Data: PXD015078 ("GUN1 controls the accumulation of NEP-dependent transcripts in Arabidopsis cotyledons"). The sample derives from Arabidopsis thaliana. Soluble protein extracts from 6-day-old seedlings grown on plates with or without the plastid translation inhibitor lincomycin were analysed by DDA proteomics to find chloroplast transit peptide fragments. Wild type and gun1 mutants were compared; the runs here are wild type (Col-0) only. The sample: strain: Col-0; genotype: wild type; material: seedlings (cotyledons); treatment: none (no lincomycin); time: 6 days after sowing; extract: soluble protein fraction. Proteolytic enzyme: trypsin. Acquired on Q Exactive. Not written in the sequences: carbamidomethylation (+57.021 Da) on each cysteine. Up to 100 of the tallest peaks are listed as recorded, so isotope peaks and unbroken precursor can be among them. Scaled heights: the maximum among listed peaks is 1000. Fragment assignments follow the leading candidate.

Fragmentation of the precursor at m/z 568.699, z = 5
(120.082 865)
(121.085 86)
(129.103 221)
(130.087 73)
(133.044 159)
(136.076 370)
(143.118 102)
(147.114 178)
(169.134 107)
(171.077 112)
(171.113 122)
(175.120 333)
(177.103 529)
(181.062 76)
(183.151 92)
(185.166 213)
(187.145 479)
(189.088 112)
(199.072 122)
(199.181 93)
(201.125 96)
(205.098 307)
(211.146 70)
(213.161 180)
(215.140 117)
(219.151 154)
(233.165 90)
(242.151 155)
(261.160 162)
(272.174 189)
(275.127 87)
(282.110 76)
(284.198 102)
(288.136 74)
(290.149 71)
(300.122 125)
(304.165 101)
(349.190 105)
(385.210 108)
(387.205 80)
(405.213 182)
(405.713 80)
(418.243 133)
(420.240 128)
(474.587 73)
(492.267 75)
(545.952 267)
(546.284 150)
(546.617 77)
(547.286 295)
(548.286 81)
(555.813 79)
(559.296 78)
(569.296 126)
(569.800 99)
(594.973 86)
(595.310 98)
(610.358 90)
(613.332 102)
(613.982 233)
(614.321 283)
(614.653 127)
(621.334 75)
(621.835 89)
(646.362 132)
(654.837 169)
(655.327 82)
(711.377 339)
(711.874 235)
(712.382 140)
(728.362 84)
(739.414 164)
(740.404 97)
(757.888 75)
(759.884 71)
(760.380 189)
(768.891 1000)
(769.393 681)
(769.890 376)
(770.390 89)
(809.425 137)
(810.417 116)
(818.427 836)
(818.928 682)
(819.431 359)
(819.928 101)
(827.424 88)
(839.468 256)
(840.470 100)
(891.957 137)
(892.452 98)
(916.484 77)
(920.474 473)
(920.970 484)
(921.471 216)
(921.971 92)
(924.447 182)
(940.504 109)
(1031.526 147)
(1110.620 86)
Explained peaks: 839.468 -> y7, 129.103 -> y1-H2O, 147.114 -> y1, 133.044 -> C(cam) immonium, 242.151 -> b3, 420.240 -> y7(2+), 940.504 -> y8, 840.470 -> y7+i, 201.125 -> y2-NH3, 621.835 -> y11(2+)+i, 1110.620 -> y10, 555.813 -> y10(2+), 621.334 -> y11(2+), 492.267 -> y4, 757.888 -> y13(2+), 130.087 -> y1-NH3
Possible peptides:
- GALIANPNCSTIICLMAVTPLHHHAK, 90%
Modified residues: only the fixed ones
Formula: C123H203N37O34S3
Monoisotopic mass: 2838.4455 Da
Intensity explained: 10%